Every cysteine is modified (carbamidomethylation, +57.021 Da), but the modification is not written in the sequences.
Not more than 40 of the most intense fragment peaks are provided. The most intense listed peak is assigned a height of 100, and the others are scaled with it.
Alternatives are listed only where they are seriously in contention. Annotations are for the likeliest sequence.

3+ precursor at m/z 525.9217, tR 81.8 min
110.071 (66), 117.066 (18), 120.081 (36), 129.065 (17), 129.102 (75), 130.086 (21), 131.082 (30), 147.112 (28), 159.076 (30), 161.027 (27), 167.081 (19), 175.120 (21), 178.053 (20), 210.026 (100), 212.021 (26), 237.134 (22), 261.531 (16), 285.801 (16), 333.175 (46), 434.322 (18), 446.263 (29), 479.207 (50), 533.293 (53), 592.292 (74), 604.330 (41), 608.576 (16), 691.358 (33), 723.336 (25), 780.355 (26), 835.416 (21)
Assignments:
imm(H)	110.071
y1-H2O	129.102
y1-NH3	130.086
internal SA-CO	131.082
y1	147.112
internal SA	159.076
internal VH	237.134
y3	333.175
y4	446.263
b4-H2O	479.207
y5	533.293
b5-H2O	592.292
y6	604.330
y7	691.358
b6-H2O	723.336
b7-H2O	780.355
y9	835.416
Putative peptide: EMVHLMGSSASLGEK (99%)
Formula: C65H110N18O23S2
Theoretical neutral mass: 1574.7433 Da
Mass error: +0.0 ppm
Backbone bonds with an ion: 7 of 14
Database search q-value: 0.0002
Source protein: Uncharacterized protein (LtaPh_1706900, A0A640KEJ8)
Organism: Leishmania tarentolae
Observed mass: 1574.743 Da

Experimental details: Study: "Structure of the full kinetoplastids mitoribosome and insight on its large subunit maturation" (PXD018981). The study's record names Leishmania tarentolae and Trypanosoma cruzi cruzi. Proteins were cut into peptides with trypsin. Instrument for these spectra: Q Exactive.